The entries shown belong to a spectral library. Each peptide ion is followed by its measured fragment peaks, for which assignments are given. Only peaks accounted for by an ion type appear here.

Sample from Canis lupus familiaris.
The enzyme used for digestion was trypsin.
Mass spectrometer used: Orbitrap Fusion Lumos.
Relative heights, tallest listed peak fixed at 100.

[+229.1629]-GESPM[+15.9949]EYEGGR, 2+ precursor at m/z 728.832
136.075 = 41 [immonium Y]; 158.092 = 30 [y1-NH3];
175.119 = 35 [y1]; 230.170 = 85 [tag ion];
272.136 = 30 [y3-NH3]; 289.162 = 82 [y3];
388.239 = 45 [a2]; 416.234 = 93 [b2];
475.274 = 33 [a3]; 485.259 = 25 [b3-H2O];
503.266 = 79 [b3]; 581.266 = 50 [y5];
719.826 = 29 [parent-H2O²⁺]; 812.400 = 100 [b6-CH4SO];
876.400 = 27 [b6]; 890.402 = 52 [y8-CH4SO];
977.438 = 43 [y9-CH4SO]; 1104.505 = 57 [b8-CH4SO]
Confidence: confident

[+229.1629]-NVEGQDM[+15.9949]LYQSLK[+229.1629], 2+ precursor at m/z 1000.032
136.075 = 11 [immonium Y]; 230.170 = 100 [tag ion];
316.218 = 23 [a1]; 344.213 = 80 [b1];
376.276 = 68 [y1]; 415.286 = 27 [a2];
443.281 = 43 [b2]; 489.359 = 31 [y2];
544.329 = 17 [a3]; 572.324 = 55 [b3];
576.391 = 38 [y3]; 629.344 = 18 [b4];
687.425 = 15 [y4-NH3]; 704.450 = 20 [y4];
757.405 = 24 [b5]; 867.511 = 19 [y5];
872.430 = 56 [b6]; 955.471 = 17 [b7-CH4SO];
980.599 = 14 [y6]; 1063.632 = 19 [y7-CH4SO];
1068.546 = 15 [b8-CH4SO]; 1178.667 = 13 [y8-CH4SO];
1363.747 = 18 [y10-CH4SO]
Confidence: confident

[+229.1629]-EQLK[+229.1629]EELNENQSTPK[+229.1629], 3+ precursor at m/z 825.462
230.170 = 100 [tag ion]; 359.213 = 18 [b1];
376.276 = 42 [y1]; 459.279 = 11 [a2];
473.328 = 84 [y2]; 479.310 = 11 [b4²⁺];
487.272 = 21 [b2]; 574.376 = 13 [y3];
608.354 = 46 [b6²⁺]; 661.409 = 35 [y4];
772.440 = 21 [y5-NH3]; 786.436 = 17 [b9²⁺];
819.787 = 34 [parent-NH3³⁺]; 843.463 = 18 [b10²⁺];
907.490 = 17 [b11²⁺]; 951.002 = 11 [b12²⁺];
1001.530 = 12 [b13²⁺]; 1146.585 = 11 [y8];
1442.824 = 30 [b8]
Confidence: confident

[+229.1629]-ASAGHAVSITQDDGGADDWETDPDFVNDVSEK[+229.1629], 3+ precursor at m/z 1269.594
110.071 = 4 [immonium H]; 159.092 = 10 [immonium W];
213.087 = 17 [internal DP]; 230.113 = 6 [internal TQ];
230.170 = 29 [tag ion]; 301.114 = 5 [internal DGGA];
301.208 = 6 [b1]; 316.130 = 5 [internal WE];
328.114 = 7 [internal DPD]; 345.142 = 5 [internal TQD];
360.155 = 14 [internal PDF]; 376.276 = 36 [y1];
388.240 = 9 [b2]; 416.141 = 8 [internal QDDG];
459.275 = 9 [b3]; 503.288 = 9 [b9-H2O²⁺];
505.319 = 16 [y2]; 516.299 = 35 [b4];
553.812 = 12 [b10-H2O²⁺]; 562.818 = 6 [b10²⁺];
592.351 = 55 [y3]; 625.362 = 27 [a5];
653.357 = 100 [b5]; 673.407 = 4 [y4-H2O];
688.295 = 7 [internal PDFVND]; 691.419 = 48 [y4];
696.401 = 14 [a6]; 724.395 = 95 [b6];
789.887 = 4 [b15-H2O²⁺]; 795.470 = 8 [a7];
798.899 = 7 [b15²⁺]; 806.447 = 19 [y5];
823.464 = 77 [b7]; 834.417 = 5 [b16²⁺];
891.930 = 6 [b17²⁺]; 892.484 = 58 [b8-H2O];
910.495 = 44 [b8]; 920.489 = 49 [y6];
995.590 = 11 [a9]; 1005.569 = 14 [b9-H2O];
1019.559 = 21 [y7]; 1023.581 = 21 [b9];
1106.613 = 10 [b10-H2O]; 1124.633 = 10 [b10];
1166.626 = 26 [y8]; 1252.679 = 6 [b11];
1281.655 = 7 [y9]; 1360.691 = 8 [y10-H2O];
1367.709 = 11 [b12]; 1378.706 = 62 [y10];
1482.742 = 15 [b13]; 1493.737 = 9 [y11];
1594.782 = 11 [y12]; 1879.867 = 6 [b18-H2O];
1897.872 = 16 [b18]
Confidence: confident

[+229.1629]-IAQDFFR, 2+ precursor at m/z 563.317
120.080 = 35 [immonium F]; 158.092 = 12 [y1-NH3];
175.118 = 37 [y1]; 230.170 = 59 [tag ion];
267.150 = 7 [internal FF-CO]; 295.143 = 5 [internal FF];
305.160 = 20 [y2-NH3]; 315.129 = 10 [internal AQD];
315.259 = 20 [a1]; 343.254 = 22 [b1];
414.291 = 14 [b2]; 462.201 = 6 [internal AQDF];
469.256 = 67 [y3]; 542.349 = 8 [b3];
554.809 = 5 [parent-NH3²⁺]; 584.286 = 5 [y4];
657.377 = 100 [b4]; 783.377 = 30 [y6];
804.446 = 23 [b5]
Confidence: confident